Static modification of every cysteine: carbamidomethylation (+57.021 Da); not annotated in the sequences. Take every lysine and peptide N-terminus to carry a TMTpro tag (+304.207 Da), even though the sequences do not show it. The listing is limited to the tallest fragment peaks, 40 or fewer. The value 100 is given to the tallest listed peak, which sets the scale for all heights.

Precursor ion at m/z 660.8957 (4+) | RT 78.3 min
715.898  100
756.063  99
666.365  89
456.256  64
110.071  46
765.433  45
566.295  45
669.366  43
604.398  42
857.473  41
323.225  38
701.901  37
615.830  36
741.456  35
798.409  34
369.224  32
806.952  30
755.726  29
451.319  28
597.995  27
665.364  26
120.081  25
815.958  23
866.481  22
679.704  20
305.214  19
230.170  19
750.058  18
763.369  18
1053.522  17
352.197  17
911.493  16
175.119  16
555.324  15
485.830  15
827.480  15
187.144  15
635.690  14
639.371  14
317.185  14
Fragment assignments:
- cleaved tag, 305.214
- b3 2+, 317.185
- y1, 451.319
- y3 2+, 485.830
- b7 2+, 566.295
- b8 2+, 615.830
- b9 2+, 665.364
Best match: RGDSPWQVVLLDSKK, probability 0.90
Modifications: only the fixed ones
Error: -1.7 ppm
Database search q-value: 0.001
Source protein: Vitamin K-dependent protein C (PROC, P04070)
Precursor neutral mass: 2639.554 Da
Probable co-eluting peptide: DTLTSRPAQGVVTTLENVSPPR/4 at m/z 661.36, with y1 175.119, y3 369.224, y4 456.256, y5 555.324, y6 669.366, y7 798.409, y8 911.493

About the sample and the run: The sample was prepared from Homo sapiens. For digestion, trypsin was used. The mass spectrometer used was Orbitrap Exploris 480, with HCD as the fragmentation method.